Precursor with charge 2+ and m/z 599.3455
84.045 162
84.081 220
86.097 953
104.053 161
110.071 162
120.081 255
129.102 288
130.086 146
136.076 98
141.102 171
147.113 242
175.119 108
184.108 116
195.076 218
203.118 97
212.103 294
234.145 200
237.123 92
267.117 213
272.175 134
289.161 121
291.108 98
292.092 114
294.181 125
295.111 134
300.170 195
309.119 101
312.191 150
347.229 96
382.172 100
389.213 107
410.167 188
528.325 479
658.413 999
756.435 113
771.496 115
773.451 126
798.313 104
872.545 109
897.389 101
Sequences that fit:
- NPNTIPTLLSK (near certain, 99%)
Mods: none
Elemental formula: C53H92N14O17
Theoretical neutral mass: 1196.6765 Da
Backbone bonds with an ion: 7 of 10
Protein: Flavin-containing monooxygenase (LOC127350568, A0A8C4DID8)
Residues: 537-547
Taxon: Dicentrarchus labrax
Order not fixed by the main ion series: N1-P2, P6-L8
Peaks accounted for:
147.11,y1
234.15,y2
347.23,y3
658.41,y6
771.50,y7
872.55,y8
212.10,b2
129.10,y1-H2O
130.09,y1-NH3
272.18,y5-H2O++
195.08,b2-NH3
309.12,b3-NH3
410.17,b4-NH3
184.11,a2
294.18,internal TIP-H2O
312.19,internal TIP
84.08,immonium K-NH3
86.10,immonium L/I

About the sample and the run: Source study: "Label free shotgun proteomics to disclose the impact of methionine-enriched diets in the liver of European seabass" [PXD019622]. Organism: Dicentrarchus labrax. Sample conditions: material: liver; time: 85 days of feeding. Proteolysis was carried out with trypsin. Source instrument: Q Exactive.